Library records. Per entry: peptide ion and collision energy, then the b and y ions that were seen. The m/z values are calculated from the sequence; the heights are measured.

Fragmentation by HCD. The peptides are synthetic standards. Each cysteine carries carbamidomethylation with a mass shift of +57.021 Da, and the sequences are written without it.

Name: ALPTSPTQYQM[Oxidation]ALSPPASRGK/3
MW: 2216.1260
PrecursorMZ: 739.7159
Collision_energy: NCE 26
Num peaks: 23
147.113 4 y1
185.128 15 b2
308.182 2 y6(2+)
356.709 33 y7(2+)
400.225 8 y8(2+)
456.767 2 y9(2+)
470.261 3 b5
565.803 2 y11(2+)
615.357 12 y6
711.364 5 y13(2+)
712.410 59 y7
799.442 38 y8
825.917 4 y15(2+)
874.443 67 y16(2+)
912.526 8 y9
917.959 51 y17(2+)
959.483 4 b9
968.483 32 y18(2+)
983.563 4 y10
1017.010 100 y19(2+)
1234.577 4 b11
1258.657 2 y12
1602.783 2 b15

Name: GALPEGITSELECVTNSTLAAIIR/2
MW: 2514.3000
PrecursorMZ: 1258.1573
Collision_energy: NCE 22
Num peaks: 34
175.119 9 y1
288.203 12 y2
401.287 13 y3
468.245 3 b5
472.324 12 y4
543.361 11 y5
638.351 12 b7
656.445 4 y6
739.398 7 b8
757.493 4 y7
826.430 4 b9
844.525 8 y8
939.485 2 y17(2+)
955.473 7 b10
958.568 6 y9
1024.538 2 y19(2+)
1059.616 26 y10
1068.557 9 b11
1137.586 100 y21(2+)
1158.684 5 y11
1194.128 14 y22(2+)
1197.600 9 b12
1229.646 4 y23(2+)
1318.715 13 y12
1447.757 11 y13
1456.699 10 b14
1557.746 3 b15
1560.841 6 y14
1671.789 3 b16
1689.884 3 y15
1758.821 2 b17
1776.916 3 y16
1877.964 7 y17
1972.953 2 b19

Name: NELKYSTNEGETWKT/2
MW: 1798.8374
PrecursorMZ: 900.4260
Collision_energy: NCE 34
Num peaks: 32
120.066 1 y1
244.093 100 b2
248.160 32 y2
357.177 44 b3
434.240 8 y3
475.733 1 b8(2+)
485.272 3 b4
535.287 8 y4
540.254 1 b9(2+)
568.765 1 b10(2+)
633.286 1 b11(2+)
648.335 14 b5
664.330 1 y5
683.810 1 b12(2+)
721.352 7 y6
722.341 4 y12(2+)
735.367 4 b6
778.883 2 y13(2+)
836.415 2 b7
850.394 3 y7
950.458 1 b8
964.437 3 y8
1065.485 4 y9
1079.500 2 b9
1136.522 1 b10
1152.517 13 y10
1265.564 2 b11
1315.580 18 y11
1366.612 3 b12
1443.675 8 y12
1552.691 1 b13
1556.759 2 y13

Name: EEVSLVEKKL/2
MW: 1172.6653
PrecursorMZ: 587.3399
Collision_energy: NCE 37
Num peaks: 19
132.102 6 y1
259.092 100 b2
260.197 50 y2
308.705 2 y5(2+)
358.161 8 b3
365.247 3 y6(2+)
388.292 46 y3
408.763 8 y7(2+)
445.193 3 b4
458.297 3 y8(2+)
517.334 26 y4
521.793 4 b9(2+)
558.277 2 b5
616.403 31 y5
729.487 12 y6
816.519 31 y7
915.587 9 y8
1042.578 1 b9
1044.630 1 y9

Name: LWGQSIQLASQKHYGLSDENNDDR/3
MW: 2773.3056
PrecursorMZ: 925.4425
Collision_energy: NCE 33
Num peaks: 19
175.119 71 y1
290.146 80 y2
300.171 100 b2
357.192 19 b3
717.798 23 y12(2+)
762.301 53 y6
877.328 17 y7
889.390 18 y15(2+)
924.909 42 y16(2+)
964.360 54 y8
981.451 38 y17(2+)
1045.480 25 y18(2+)
1077.444 29 y9
1102.022 21 y19(2+)
1134.466 82 y10
1145.538 25 y20(2+)
1238.078 38 y22(2+)
1297.529 72 y11
1434.588 62 y12

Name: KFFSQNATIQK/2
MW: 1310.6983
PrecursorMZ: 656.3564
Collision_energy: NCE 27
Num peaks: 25
147.113 34 y1
275.171 41 y2
276.171 34 b2
388.255 17 y3
412.208 3 b7(2+)
423.239 15 b3
462.732 7 b8(2+)
489.303 17 y4
510.271 12 b4
518.775 4 y9(2+)
519.274 3 b9(2+)
560.340 9 y5
583.304 5 b10(2+)
592.309 8 y10(2+)
638.330 8 b5
674.383 19 y6
752.373 6 b6
802.442 12 y7
823.410 14 b7
889.474 54 y8
924.457 30 b8
1036.542 100 y9
1037.542 83 b9
1165.600 25 b10
1183.611 69 y10

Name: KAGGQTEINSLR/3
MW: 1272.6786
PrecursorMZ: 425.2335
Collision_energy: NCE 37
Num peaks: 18
175.119 37 y1
188.121 1 y3(2+)
200.139 5 b2
221.624 2 b5(2+)
257.161 4 b3
272.148 1 b6(2+)
288.203 10 y2
314.182 11 b4
375.235 30 y3
442.241 15 b5
489.278 100 y4
543.289 12 b6
550.291 1 b11(2+)
602.362 60 y5
672.331 14 b7
731.405 9 y6
785.415 1 b8
832.452 2 y7

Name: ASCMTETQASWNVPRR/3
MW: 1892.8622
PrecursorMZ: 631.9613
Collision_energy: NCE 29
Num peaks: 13
159.076 7 b2
175.119 10 y1
319.107 9 b3
414.235 5 y6(2+)
457.751 3 y7(2+)
493.270 5 y8(2+)
557.299 5 y9(2+)
607.823 27 y10(2+)
672.344 26 y11(2+)
722.868 100 y12(2+)
788.388 76 y13(2+)
868.404 32 y14(2+)
911.920 5 y15(2+)

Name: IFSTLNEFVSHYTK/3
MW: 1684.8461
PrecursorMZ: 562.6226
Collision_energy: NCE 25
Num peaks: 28
147.113 1 y1
248.160 2 y2
261.160 17 b2
318.161 1 y5(2+)
348.192 2 b3
367.695 1 y6(2+)
411.224 3 y3
441.229 1 y7(2+)
449.239 1 b4
505.751 1 y8(2+)
548.283 2 y4
562.324 1 b5
562.772 5 y9(2+)
619.314 8 y10(2+)
635.315 9 y5
669.838 9 y11(2+)
676.366 1 b6
713.354 100 y12(2+)
734.383 6 y6
770.378 1 b13(2+)
786.888 41 y13(2+)
805.409 1 b7
881.452 6 y7
952.477 1 b8
1010.494 3 y8
1124.537 5 y9
1237.621 1 y10
1338.669 1 y11